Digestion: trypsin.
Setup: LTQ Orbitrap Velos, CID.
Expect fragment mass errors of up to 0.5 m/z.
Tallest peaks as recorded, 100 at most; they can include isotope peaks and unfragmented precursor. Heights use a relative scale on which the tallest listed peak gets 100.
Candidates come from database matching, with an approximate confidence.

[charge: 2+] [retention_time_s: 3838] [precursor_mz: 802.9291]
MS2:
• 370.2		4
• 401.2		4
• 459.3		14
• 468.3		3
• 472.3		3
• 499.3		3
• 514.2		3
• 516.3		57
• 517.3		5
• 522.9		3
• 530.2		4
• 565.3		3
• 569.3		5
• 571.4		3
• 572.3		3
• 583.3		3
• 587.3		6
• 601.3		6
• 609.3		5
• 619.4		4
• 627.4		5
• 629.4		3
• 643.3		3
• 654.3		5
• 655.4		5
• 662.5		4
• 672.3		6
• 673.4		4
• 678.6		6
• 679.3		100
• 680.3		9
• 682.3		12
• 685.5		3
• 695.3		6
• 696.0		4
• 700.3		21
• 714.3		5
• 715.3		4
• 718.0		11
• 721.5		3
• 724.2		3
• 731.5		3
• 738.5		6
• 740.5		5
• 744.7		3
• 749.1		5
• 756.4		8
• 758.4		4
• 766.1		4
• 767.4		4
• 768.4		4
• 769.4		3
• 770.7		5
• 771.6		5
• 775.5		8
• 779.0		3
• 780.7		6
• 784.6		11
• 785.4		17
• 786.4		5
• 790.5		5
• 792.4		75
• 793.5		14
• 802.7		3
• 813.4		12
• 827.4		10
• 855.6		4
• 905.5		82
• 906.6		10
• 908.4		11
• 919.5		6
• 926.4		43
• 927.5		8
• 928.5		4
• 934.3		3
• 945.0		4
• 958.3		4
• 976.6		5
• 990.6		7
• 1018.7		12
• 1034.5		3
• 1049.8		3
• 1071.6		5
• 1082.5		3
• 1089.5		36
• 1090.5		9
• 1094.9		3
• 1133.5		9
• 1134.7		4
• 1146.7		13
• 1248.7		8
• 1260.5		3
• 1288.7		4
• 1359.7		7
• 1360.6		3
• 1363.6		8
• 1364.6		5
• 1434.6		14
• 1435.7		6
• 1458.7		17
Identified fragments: 459.3 y4+, 516.3 y5+, 679.3 y6+, 792.4 y7+, 905.5 y8+, 1018.7 y9+, 1133.5 y10+, 1248.7 y11+, 1363.6 y12+, 1434.6 y13+, 718.0 y13++, 472.3 b5+, 587.3 b6+, 700.3 b7+, 813.4 b8+, 926.4 b9+, 1089.5 b10+, 1146.7 b11+, 1260.5 b12+, 1359.7 b13+, 1458.7 b14+, 499.3 y5-NH3+, 775.5 y7-NH3+, 569.3 b6-H2O+, 908.4 b9-H2O+, 1071.6 b10-H2O+, 785.4 a8+, 682.3 b7-H2O+ or y12++, 517.3 y5+ isotope, 680.3 y6+ isotope, 793.5 y7+ isotope, 906.6 y8+ isotope, 927.5 b9+ isotope, 1090.5 b10+ isotope, 1134.7 y10+ isotope, 1360.6 b13+ isotope, 1364.6 y12+ isotope, 1435.7 y13+ isotope
Assignment: AVADDDILLYGNVVK
Match confidence: 99%
Modifications: none; Theoretical neutral mass: 1603.8457 Da; Explained intensity: 72%; Measured neutral mass: 1603.844 Da